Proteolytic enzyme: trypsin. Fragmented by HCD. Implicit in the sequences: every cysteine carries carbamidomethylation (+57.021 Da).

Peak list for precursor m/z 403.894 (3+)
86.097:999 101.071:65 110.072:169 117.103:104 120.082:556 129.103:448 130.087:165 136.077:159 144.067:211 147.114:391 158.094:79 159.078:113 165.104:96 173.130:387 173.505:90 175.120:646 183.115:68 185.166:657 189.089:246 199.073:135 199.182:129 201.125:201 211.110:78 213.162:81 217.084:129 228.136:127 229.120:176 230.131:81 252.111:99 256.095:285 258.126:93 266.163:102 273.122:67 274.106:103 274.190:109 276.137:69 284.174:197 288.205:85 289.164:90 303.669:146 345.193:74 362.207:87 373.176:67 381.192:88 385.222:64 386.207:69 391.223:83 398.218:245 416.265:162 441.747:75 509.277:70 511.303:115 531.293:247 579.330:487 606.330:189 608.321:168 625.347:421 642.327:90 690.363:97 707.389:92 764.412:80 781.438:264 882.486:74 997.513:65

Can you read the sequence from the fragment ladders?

Precursor neutral mass is 1208.660 Da (m/z 403.894, charge state 3+).

y series, read from the C-terminus, beginning at water plus a proton (19.018):
y1 147.114: +128.096 = K
y2 284.174: +137.060 = H
y3 398.218: +114.044 = N
y4 511.303: +113.085 = L/I
y5 625.347: +114.044 = N
y ion 781.438: +156.091 = tentatively R, or G + V, order unknown
y ion 882.486: +101.048 = T
y ion 997.513: +115.027 = D
Step from the final y ion to the whole peptide (MH+): 212.15 = tentatively L/I + V, order unknown

What the steps support is [212.15 Da]DT[156.091 Da]NLNHK; they leave the rest open. L = Leu or Ile.

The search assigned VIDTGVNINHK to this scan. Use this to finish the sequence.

212.15 = VI (calculated 212.152)
156.091 = GV (calculated 156.090)
Its calculated mass is 1208.651 Da, and the precursor gives 1208.660.

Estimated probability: 99%
Labelled peaks: 86.10 is Imm-L/I; 110.07 is Imm-H; 129.10 is y1-H2O; 130.09 is y1-NH3; 147.11 is y1; 185.17 is a2; 213.16 is b2; 256.10 is internal DTG-H2O; 266.16 is y2-H2O; 274.11 is internal DTG; 284.17 is y2; 373.18 is internal DTGV; 381.19 is y3-NH3; 391.22 is y7^2; 398.22 is y3; 441.75 is y8^2; 511.30 is y4; 608.32 is y5-NH3; 625.35 is y5; 707.39 is y6-NH3; 764.41 is y7-NH3; 781.44 is y7; 882.49 is y8; 997.51 is y9